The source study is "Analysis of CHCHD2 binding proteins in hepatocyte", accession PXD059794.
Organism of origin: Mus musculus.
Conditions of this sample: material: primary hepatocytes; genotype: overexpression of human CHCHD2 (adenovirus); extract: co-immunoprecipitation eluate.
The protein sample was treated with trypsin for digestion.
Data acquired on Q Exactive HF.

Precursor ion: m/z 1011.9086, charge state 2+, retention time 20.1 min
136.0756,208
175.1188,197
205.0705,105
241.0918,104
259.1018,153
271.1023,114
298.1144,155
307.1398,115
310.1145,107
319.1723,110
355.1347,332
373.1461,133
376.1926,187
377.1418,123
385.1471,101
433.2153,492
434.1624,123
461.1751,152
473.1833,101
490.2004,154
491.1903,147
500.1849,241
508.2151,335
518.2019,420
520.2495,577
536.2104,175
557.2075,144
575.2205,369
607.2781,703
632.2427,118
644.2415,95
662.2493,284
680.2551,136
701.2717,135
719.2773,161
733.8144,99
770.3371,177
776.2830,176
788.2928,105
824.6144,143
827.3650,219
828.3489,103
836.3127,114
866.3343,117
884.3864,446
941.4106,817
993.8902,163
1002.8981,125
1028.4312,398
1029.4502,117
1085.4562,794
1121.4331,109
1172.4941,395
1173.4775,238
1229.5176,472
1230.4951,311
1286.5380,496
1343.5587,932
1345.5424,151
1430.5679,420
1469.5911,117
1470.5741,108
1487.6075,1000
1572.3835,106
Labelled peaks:
y(1)+	175.1188
y(3)+	319.1723
y(4)+	376.1926
y(5)+	433.2153
y(6)+	520.2495
y(7)+	607.2781
y(8)+	770.3371
y(9)+	827.3650
y(10)+	884.3864
y(11)+	941.4106
y(12)+	1028.4312
y(13)+	1085.4562
y(14)+	1172.4941
y(15)+	1229.5176
y(16)+	1286.5380
y(17)+	1343.5587
y(18)+	1430.5679
y(19)+	1487.6075
b(4)+	259.1018
b(6)+	373.1461
b(7)+	536.2104
b(9)+	680.2551
y(19)-H2O+	1469.5911
y(19)-NH3+	1470.5741
b(4)-H2O+	241.0918
b(5)-H2O+	298.1144
b(6)-H2O+	355.1347
b(7)-H2O+	518.2019
b(8)-H2O+	575.2205
b(9)-H2O+	662.2493
b(10)-H2O+	719.2773
b(11)-H2O+	776.2830
b(16)-H2O+	1121.4331
a(7)+	508.2151
precursor-H2O++	1002.8981
Imm-Y	136.0756
Peptide matches:
1) GGSGGGYGSGGGSGSGGGYSSGGGSR, probability 0.99
Molecular formula: C77H115N29O36
Calculated monoisotopic mass: 2021.8060 Da
Mass error: -1.6 ppm
Share of listed intensity explained: 76%
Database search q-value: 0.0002
Taxon: Mus musculus